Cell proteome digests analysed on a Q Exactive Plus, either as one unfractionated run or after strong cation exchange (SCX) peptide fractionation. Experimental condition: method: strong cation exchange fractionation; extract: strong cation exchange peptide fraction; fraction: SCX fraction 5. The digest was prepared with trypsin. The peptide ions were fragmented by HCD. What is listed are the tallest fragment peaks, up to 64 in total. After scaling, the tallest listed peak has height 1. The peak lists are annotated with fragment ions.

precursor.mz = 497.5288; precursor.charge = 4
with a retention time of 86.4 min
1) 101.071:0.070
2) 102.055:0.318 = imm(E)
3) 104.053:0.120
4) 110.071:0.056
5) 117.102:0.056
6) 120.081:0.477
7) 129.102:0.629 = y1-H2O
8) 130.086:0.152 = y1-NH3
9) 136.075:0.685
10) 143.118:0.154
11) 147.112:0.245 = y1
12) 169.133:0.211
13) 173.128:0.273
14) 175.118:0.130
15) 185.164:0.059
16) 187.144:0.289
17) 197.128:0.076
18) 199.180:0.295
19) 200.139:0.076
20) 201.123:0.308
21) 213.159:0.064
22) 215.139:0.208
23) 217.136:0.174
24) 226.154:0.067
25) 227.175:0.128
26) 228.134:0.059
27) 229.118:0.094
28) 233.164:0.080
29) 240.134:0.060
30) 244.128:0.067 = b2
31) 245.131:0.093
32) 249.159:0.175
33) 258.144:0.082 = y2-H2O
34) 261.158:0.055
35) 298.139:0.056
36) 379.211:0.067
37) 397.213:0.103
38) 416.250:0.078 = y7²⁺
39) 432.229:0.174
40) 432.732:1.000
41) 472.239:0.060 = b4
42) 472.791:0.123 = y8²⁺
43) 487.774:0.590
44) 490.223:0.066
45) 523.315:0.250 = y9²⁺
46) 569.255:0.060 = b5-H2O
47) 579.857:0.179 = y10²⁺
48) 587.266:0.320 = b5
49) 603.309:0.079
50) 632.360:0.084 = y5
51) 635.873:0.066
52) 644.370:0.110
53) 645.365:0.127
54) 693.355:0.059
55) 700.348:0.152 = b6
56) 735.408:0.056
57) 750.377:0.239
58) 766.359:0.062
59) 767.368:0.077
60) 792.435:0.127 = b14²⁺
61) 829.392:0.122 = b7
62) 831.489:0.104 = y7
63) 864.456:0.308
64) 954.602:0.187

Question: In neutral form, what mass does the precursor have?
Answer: The expression (m/z − 1.00728) × 4 evaluates to 1986.086 Da.

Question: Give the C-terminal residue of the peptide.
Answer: K, lysine.

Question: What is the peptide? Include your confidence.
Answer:
* KDIDDLELTLAKVEKEK, probability 99%

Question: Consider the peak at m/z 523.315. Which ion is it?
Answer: That peak, m/z 523.315, is y9²⁺: the last 9 residues (TLAKVEKEK), charge 2+.

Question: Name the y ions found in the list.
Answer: y1, y5, y7, y8, y9 and y10.

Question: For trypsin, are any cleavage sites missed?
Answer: Count: 3. Location: after K1, K12 and K15.

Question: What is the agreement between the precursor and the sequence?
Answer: Taking 497.5294 as the calculated m/z, the error equals -1.2 ppm.